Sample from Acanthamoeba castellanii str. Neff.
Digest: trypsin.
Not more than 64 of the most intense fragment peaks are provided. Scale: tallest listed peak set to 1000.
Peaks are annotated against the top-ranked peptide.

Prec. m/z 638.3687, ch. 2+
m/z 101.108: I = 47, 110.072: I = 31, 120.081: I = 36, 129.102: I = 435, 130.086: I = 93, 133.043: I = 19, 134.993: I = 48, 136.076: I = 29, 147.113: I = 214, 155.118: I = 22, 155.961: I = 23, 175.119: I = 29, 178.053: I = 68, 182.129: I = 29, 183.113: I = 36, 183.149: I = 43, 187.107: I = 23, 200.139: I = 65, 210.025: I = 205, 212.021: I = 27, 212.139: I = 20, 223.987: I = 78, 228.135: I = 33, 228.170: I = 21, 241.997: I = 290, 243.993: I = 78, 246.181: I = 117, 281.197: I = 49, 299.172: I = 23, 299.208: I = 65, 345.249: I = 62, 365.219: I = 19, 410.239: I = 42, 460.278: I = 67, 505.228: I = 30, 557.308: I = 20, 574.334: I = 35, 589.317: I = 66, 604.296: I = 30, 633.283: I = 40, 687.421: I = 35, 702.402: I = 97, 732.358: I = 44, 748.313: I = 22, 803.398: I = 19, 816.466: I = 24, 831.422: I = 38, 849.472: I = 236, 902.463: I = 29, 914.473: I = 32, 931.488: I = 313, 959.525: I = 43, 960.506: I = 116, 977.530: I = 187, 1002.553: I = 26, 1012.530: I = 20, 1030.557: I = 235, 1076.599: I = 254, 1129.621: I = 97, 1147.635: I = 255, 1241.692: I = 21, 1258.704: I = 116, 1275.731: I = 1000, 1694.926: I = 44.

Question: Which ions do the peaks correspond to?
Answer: y1+ (147.113), y2+ (246.181), y3+ (345.249), y4+ (460.278), y5+ (589.317), y6+ (702.402), y7+ (849.472), y8+ (977.530), y9+ (1076.599), y10+ (1147.635), b2+ (200.139), b3+ (299.208), b5+ (574.334), b6+ (687.421), b7+ (816.466), b8+ (931.488), b9+ (1030.557), b10+ (1129.621), y1-H2O+ (129.102), y1-NH3+ (130.086), y2-H2O+ (228.170), y8-H2O+ (959.525), y8-NH3+ (960.506), b2-H2O+ (182.129), b2-NH3+ (183.113), b3-H2O+ (281.197), b4-NH3+ (410.239), b5-NH3+ (557.308), a1+ (101.108), precursor+ (1275.731), int VQ (228.135), int AVQ (299.172), int FLED (505.228), imm(F) (120.081)

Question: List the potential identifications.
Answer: KAVQFLEDVVK
ID confidence: secure, 99%

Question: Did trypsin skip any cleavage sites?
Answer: Yes: after K1 (1 in all).